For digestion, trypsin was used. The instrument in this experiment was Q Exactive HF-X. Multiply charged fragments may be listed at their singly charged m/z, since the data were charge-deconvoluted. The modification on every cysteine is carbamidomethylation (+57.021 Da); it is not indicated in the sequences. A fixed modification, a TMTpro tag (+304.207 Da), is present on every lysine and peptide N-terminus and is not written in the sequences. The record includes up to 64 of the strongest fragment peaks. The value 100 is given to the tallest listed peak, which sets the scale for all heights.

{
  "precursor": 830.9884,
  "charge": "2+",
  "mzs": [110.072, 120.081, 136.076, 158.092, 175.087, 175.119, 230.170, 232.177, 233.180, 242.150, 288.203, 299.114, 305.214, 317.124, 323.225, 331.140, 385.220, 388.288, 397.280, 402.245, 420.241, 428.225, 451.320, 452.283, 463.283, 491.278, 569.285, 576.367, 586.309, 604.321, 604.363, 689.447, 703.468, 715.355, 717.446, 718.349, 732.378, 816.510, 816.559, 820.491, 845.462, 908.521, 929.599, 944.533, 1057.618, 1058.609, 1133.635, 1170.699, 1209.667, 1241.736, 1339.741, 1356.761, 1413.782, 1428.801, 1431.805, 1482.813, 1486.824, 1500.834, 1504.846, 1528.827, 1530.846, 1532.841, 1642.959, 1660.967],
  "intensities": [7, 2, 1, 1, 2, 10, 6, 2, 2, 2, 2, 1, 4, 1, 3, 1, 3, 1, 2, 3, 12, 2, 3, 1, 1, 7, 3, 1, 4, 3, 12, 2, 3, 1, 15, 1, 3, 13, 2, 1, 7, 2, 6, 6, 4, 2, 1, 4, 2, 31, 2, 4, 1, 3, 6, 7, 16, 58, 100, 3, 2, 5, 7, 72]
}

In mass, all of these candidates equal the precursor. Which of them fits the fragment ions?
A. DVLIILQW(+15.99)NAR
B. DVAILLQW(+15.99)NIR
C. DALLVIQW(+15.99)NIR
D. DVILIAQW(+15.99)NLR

C fits best.

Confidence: 90%
Ions assigned:
| m/z | ion |
|---|---|
| 158.092 | y(1)-17 |
| 175.119 | y(1) |
| 288.203 | y(2) |
| 305.214 | cleaved tag |
| 385.220 | y(3)-17 |
| 397.280 | int(ALLV) |
| 402.245 | y(3) |
| 420.241 | b(1) |
| 463.283 | a(2) |
| 491.278 | b(2) |
| 576.367 | a(3) |
| 586.309 | y(4)-18 |
| 604.321 | y(4) |
| 604.363 | b(3) |
| 689.447 | a(4) |
| 715.355 | y(5)-17 |
| 717.446 | b(4) |
| 732.378 | y(5) |
| 816.510 | b(5) |
| 845.462 | y(6) |
| 929.599 | b(6) |
| 944.533 | y(7) |
| 1057.618 | y(8) |
| 1170.699 | y(9) |
| 1241.736 | y(10) |
| 1660.967 | precursor |